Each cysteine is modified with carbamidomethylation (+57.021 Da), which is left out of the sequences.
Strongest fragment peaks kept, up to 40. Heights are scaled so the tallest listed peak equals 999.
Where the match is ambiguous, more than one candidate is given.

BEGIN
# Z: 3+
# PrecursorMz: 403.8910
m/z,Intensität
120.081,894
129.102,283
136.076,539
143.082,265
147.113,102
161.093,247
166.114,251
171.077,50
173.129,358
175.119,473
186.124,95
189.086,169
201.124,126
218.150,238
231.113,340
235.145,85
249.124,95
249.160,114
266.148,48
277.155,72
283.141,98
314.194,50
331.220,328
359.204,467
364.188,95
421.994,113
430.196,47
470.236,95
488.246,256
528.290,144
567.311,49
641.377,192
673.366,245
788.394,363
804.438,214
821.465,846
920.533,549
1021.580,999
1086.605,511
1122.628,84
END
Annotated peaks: y1 +R at 175.119; y2 +R at 331.220; y2++ at 166.114; y6 at 821.465; y7 +V at 920.533; y8 +T at 1021.580; y9 +T at 1122.628; b2 +ST at 189.086; y2-NH3 at 314.194; y4-NH3 at 528.290; y5-NH3 at 641.377; y6-NH3 at 804.438; b2-H2O at 171.077; a2 at 161.093; internal-TV-CO at 173.129; internal-TV at 201.124; internal-YL-CO at 249.160; internal-YL at 277.155; internal-TVY at 364.188; imm(Y) at 136.076
Top hit: STTVYLVDRR [0.99]
Mods: none; Formula: C52H88N16O17; Calculated mass: 1208.6513 Da; Explained intensity: 56%; Neutral mass: 1208.651 Da; Stretches of unproven order: Y5-D8

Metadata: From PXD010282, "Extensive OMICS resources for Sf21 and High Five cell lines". The study covers Spodoptera frugiperda and Trichoplusia ni. The sample was digested using trypsin. Note that fragments of known charge are reported as if singly charged.